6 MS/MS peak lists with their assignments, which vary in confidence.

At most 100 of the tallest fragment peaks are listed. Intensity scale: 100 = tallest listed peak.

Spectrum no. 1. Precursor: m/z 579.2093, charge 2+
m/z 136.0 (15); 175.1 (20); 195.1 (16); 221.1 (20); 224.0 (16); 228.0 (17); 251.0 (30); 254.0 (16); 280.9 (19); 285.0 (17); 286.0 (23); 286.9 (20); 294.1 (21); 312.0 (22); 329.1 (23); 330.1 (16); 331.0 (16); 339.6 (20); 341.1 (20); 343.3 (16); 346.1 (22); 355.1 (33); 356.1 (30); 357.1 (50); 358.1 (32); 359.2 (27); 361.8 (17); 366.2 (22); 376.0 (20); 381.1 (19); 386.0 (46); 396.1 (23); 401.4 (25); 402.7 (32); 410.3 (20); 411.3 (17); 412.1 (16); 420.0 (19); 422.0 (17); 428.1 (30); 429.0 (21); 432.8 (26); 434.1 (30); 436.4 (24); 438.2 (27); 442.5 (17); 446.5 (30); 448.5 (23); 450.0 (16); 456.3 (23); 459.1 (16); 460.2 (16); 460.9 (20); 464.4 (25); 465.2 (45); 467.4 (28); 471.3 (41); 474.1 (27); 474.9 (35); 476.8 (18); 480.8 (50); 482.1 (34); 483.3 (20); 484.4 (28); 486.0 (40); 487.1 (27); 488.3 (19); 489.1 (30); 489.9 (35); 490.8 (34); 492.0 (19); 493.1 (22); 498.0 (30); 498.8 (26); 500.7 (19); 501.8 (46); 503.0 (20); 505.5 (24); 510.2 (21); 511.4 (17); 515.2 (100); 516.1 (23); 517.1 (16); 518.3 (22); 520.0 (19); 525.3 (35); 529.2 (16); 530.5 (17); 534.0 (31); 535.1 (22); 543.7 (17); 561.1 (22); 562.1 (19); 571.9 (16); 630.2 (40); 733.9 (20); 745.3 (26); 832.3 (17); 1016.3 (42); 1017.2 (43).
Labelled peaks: no assignments
Proposed sequence: not identified
Neutral mass: 1156.404 Da

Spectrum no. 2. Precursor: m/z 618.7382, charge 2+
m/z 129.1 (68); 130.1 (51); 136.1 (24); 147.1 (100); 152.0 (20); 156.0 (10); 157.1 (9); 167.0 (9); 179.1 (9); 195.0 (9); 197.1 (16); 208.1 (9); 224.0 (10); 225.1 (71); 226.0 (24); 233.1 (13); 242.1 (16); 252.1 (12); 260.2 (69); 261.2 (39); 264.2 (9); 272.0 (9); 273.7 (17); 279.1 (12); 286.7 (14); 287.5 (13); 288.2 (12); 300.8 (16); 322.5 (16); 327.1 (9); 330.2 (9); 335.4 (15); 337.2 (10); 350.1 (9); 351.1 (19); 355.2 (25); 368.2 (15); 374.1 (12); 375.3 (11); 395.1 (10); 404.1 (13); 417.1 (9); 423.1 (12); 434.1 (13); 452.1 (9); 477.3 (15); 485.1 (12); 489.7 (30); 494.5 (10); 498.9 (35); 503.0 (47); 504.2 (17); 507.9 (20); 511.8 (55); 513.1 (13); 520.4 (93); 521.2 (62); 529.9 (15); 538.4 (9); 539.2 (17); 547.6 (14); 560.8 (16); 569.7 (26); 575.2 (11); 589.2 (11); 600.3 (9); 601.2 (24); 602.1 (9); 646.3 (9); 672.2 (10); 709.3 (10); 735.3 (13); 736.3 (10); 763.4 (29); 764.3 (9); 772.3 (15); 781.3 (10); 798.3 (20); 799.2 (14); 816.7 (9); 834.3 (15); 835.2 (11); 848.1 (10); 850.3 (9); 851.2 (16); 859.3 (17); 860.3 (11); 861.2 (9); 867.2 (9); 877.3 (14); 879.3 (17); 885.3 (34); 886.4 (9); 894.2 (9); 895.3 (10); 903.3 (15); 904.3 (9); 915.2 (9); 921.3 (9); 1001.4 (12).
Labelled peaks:
129.1,y1-18
136.1,immonium Y
147.1,y1
197.1,a2
225.1,b2
260.2,y2
264.2,b3-18
351.1,b4-98
423.1,y3
520.4,y4
879.3,b8-98
1001.4,y9-98
Proposed sequence: HSGS[Phospho]TS[Phospho]PYLK 50% / HS[Phospho]GSTS[Phospho]PYLK 20% / HSGST[Phospho]S[Phospho]PYLK 20%
Protein: Serine/arginine repetitive matrix protein 2 (Srrm2, Q8BTI8)
Neutral mass: 1235.462 Da

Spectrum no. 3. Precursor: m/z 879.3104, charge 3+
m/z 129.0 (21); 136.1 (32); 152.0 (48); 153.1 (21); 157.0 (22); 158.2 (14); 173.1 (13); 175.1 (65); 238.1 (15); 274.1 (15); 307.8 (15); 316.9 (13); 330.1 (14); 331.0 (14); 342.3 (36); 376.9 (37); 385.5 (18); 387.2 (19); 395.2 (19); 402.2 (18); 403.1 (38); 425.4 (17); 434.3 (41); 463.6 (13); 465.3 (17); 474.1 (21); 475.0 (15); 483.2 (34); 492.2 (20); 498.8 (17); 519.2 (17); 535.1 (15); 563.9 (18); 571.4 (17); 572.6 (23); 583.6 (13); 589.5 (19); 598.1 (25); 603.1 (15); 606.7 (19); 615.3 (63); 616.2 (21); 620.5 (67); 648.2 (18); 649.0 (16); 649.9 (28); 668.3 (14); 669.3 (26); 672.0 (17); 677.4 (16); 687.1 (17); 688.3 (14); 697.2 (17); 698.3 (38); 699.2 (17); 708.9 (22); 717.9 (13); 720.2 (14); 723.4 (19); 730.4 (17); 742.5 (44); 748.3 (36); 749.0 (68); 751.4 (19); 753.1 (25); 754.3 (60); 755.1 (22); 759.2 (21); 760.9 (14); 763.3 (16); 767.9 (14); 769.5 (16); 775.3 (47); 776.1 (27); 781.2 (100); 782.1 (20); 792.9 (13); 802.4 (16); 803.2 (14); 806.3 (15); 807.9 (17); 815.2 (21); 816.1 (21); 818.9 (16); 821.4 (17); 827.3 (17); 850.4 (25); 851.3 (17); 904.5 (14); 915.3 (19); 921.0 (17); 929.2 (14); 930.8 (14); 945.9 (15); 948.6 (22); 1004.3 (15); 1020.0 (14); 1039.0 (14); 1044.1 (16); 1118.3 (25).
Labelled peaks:
175.1,y1
307.8,b5^2
342.3,b6-98^2
387.2,b3
403.1,y3
483.2,b8-98^2
615.3,y5
616.2,y5 isotope
669.3,b11-98^2
698.3,b12-98^2
763.3,b6-18
781.2,b6
850.4,b7-98
Proposed sequence: RTEARS[Phospho]S[Phospho]DEENGPPS[Phospho]S[Phospho]PDLDR picked at isotope +1 55% / RT[Phospho]EARSS[Phospho]DEENGPPS[Phospho]S[Phospho]PDLDR picked at isotope +1 30% / RT[Phospho]EARS[Phospho]SDEENGPPS[Phospho]S[Phospho]PDLDR picked at isotope +1 15%
Protein: Proline-rich AKT1 substrate 1 (Akt1s1, Q9D1F4)
Neutral mass: 2634.909 Da (M+1 peak)

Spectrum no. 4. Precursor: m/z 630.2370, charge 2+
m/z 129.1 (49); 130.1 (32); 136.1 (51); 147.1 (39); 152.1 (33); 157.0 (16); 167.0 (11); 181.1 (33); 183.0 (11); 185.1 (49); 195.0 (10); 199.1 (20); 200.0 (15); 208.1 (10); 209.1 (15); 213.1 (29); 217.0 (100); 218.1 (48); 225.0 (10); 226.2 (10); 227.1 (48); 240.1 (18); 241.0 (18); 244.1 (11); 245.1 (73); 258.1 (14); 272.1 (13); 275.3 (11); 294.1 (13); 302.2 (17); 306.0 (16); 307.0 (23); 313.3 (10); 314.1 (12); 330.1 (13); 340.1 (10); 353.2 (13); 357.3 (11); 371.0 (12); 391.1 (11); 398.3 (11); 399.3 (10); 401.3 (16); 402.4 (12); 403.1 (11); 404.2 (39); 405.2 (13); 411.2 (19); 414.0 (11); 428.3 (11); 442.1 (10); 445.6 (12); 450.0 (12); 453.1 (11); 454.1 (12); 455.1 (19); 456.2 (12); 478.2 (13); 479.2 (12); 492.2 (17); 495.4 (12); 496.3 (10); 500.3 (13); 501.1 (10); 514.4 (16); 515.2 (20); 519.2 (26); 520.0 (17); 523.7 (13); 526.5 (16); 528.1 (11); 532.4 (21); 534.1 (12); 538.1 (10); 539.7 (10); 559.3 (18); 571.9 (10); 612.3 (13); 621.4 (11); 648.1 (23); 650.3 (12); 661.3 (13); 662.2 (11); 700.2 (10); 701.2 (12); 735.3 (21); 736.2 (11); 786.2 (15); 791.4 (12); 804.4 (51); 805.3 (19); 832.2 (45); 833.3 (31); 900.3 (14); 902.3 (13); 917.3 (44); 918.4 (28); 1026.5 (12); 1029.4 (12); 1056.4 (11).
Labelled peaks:
129.1,y1-18
147.1,y1
217.0,a2
227.1,b2-18
245.1,b2
330.1,a3 or y3-17
340.1,b3-18
404.2,y4
405.2,y4 isotope
519.2,y5
621.4,p-18^2
735.3,y7
736.2,y7 isotope
804.4,y8-98
805.3,y8-98 isotope
902.3,y8
917.3,y9-98
918.4,y9-98 isotope
Proposed sequence: DELS[Phospho]SEDGEAK 95% / DELSS[Phospho]EDGEAK 5%
Modifications: phosphorylation on S4
Calculated mass: 1258.4602 Da
Protein: Ribosome quality control complex subunit NEMF (Nemf, Q8CCP0)
Neutral mass: 1258.459 Da
Residues whose order the peaks leave open: D1-E2, S5-E6, G8-A10

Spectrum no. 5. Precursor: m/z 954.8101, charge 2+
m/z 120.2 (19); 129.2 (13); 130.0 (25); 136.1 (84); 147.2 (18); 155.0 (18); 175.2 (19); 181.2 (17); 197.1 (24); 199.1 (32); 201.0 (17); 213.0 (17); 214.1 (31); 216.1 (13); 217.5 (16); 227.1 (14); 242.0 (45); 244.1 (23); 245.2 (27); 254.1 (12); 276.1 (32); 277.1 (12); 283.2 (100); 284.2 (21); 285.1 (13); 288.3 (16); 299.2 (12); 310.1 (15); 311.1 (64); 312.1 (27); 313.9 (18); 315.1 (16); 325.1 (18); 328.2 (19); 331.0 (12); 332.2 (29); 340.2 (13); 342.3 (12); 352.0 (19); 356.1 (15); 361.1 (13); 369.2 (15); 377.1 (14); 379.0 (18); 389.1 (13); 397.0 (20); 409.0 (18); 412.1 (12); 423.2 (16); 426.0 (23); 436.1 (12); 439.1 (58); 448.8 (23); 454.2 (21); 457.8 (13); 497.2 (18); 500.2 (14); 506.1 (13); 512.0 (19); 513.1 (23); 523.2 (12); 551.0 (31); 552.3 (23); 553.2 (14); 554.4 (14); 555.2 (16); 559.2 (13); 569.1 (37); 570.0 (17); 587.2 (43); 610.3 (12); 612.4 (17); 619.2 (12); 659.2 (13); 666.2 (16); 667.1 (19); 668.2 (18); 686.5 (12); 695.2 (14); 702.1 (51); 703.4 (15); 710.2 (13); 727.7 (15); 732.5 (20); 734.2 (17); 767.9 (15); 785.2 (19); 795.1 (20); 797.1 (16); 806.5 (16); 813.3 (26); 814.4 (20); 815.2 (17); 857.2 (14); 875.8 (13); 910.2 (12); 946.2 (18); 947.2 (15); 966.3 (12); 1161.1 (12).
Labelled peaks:
120.2,immonium F
283.2,a2
311.1,b2
332.2,y3-98
412.1,y3-18
439.1,b3
552.3,b4
559.2,y4
702.1,b5-17
Proposed sequence: YFQIS[Phospho]QDEDGSES[Phospho]ED 70% / YFQISQDEDGS[Phospho]ES[Phospho]ED 25% / YFQIS[Phospho]QDEDGS[Phospho]ESED 5%
Protein: Ribosomal protein eL22-like 1 (Rpl22l1, Q9D7S7)
Neutral mass: 1907.606 Da

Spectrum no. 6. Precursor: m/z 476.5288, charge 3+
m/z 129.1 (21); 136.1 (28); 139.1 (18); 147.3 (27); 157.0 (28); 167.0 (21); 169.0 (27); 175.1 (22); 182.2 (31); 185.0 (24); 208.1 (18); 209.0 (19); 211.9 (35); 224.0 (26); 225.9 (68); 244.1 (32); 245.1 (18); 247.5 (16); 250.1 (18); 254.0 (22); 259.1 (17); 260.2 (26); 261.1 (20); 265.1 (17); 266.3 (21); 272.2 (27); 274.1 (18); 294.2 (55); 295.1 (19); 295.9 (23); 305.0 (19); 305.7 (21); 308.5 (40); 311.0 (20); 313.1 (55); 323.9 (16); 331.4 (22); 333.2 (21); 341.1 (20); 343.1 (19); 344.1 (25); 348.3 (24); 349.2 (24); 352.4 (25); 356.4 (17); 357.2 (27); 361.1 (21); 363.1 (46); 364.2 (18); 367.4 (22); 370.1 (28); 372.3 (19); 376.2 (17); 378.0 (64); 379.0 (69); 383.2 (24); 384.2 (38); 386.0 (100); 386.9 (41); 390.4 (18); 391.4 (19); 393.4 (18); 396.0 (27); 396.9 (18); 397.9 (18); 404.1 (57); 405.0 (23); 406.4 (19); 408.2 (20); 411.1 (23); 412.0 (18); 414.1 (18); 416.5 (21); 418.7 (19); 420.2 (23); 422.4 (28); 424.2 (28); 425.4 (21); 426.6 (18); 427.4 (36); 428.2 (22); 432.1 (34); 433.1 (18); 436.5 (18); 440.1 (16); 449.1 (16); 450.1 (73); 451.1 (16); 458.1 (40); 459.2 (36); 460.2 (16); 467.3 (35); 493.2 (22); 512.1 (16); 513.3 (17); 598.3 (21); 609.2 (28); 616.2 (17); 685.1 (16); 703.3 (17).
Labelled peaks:
129.1,a1 or y1-18
244.1,y2
294.2,b2
313.1,y3-98
411.1,y3
512.1,y4
609.2,y5
Proposed sequence: RHSS[Phospho]PSSPTS[Phospho]PK 25% / RHSSPS[Phospho]SPTS[Phospho]PK 20% / RHS[Phospho]SPSSPTS[Phospho]PK 20% / RHSSPSS[Phospho]PTS[Phospho]PK 10% / something else 25%
Neutral mass: 1426.565 Da

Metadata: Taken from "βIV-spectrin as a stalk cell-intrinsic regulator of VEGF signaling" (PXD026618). The sample was sourced from Mus musculus. The sample: material: endothelial cells; extract: phosphopeptide enrichment, TiO2. Source instrument: Orbitrap Fusion Lumos. MS2 resolution: low (0.5 m/z tolerance).